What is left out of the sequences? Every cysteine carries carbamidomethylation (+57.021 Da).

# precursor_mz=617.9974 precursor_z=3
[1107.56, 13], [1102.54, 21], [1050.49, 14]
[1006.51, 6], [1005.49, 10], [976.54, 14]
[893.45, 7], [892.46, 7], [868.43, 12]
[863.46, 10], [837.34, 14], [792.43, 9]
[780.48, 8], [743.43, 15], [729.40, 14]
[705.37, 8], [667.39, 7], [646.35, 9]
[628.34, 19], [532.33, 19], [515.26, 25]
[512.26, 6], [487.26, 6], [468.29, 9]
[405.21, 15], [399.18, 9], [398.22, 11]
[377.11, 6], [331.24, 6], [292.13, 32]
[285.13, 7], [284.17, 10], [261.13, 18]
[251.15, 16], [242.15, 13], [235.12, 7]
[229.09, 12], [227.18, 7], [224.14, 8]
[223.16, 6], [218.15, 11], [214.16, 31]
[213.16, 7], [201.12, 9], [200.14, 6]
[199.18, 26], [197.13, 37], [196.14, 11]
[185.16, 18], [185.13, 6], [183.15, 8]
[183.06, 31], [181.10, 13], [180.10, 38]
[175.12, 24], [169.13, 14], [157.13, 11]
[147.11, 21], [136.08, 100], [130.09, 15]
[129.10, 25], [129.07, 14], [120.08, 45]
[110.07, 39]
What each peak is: 147.11 y1 +K; 218.15 y2 +A; 331.24 y3 +I; 468.29 y4 +H; 729.40 y6 +NF; 892.46 y7 +Y; 1107.56 y9 +NT; 242.15 b2 +QI; 405.21 b3 +Y; 646.35 b5 +QL; 129.10 y1-18; 130.09 y1-17; 200.14 y2-18; 201.12 y2-17; 224.14 b2-18; 515.26 b4-18; 628.34 b5-18; 214.16 a2; 398.22 int(FHI); 399.18 int(NFH); 512.26 int(NFHI); 110.07 immonium H; 120.08 immonium F; 136.08 immonium Y
Candidates: {"QIYQLVNTYNFHIAK": 0.98}
PTMs: none; Elemental formula: C87H130N22O23; Calculated mass: 1850.9679 Da; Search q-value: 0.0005; Measured neutral mass: 1850.970 Da

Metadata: Species listed for the study: Spodoptera frugiperda and Trichoplusia ni. Conditions of this sample: strain: Sf21; material: cells; extract: tryptic peptides, high pH reversed-phase prefractionated; method: MaxQuant Andromeda peak list, HCD FTMS. Proteins were proteolysed with trypsin. Peaks come from MaxQuant's processed lists, in which most multiply charged fragments are given as 1+.